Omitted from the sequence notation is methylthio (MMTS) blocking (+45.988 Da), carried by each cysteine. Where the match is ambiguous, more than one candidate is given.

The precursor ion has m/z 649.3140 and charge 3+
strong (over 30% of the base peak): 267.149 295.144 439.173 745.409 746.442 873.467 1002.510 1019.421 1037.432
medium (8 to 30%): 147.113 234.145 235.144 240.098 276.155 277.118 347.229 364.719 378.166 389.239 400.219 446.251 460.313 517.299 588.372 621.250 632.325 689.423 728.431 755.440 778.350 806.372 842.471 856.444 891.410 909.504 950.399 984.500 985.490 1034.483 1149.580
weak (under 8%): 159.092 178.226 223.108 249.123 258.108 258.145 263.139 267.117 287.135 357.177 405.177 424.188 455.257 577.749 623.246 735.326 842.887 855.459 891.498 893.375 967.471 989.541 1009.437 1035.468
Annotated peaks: 147.11 (y(1)), 234.15 (y(2)), 347.23 (y(3)), 460.31 (y(4)), 588.37 (y(5)), 689.42 (y(6)), 746.44 (y(7)), 909.50 (y(8)), 455.26 (y(8)++), 439.17 (b(3)), 778.35 (b(6)), 893.38 (b(7)), 950.40 (b(8)), 1037.43 (b(9)), 728.43 (y(7)-H2O), 364.72 (y(7)-H2O++), 891.50 (y(8)-H2O), 446.25 (y(8)-H2O++), 1019.42 (b(9)-H2O), 891.41 (b(16)-H2O++), 1009.44 (a(9)), 287.14 (internal GTQ), 400.22 (internal GTQI), 159.09 (imm W)
Top candidate: DWHPLEDGSYGTQIISK
Match confidence: secure
Chemical formula: C87H128N22O29
Precursor mass error: -0.8 ppm
Intensity explained: 39%
Bond coverage: 12 of 16
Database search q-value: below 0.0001
Protein: Tuftelin-interacting protein 11 (Tfip11, Q9ERA6)
Observed mass: 1944.920 Da
Order taken from the database: D1-H3, P4-E6
Probably mixed in: FFEQLDQIEK (2+, m/z 648.83): 276.16 (y(2)), 295.14 (b(2)), 389.24 (y(3)), 424.19 (b(3)), 517.30 (y(4)), 632.33 (y(5)), 745.41 (y(6)), 873.47 (y(7)), 1002.51 (y(8)), 1149.58 (y(9))

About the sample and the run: The sample was obtained from Mus musculus. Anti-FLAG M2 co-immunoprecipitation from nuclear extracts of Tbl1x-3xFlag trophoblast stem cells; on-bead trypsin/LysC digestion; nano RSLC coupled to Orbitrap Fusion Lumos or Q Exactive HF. Experimental condition: strain: TSGFP trophoblast stem cell line; material: trophoblast stem cells; genotype: Tbl1x-3xFlag overexpression; treatment: PD0325901; dose: 3 µM; extract: anti-FLAG co-immunoprecipitation of nuclear extract, on-bead digest; method: Orbitrap Fusion Lumos. The proteins were cleaved with trypsin. Fragmentation = HCD.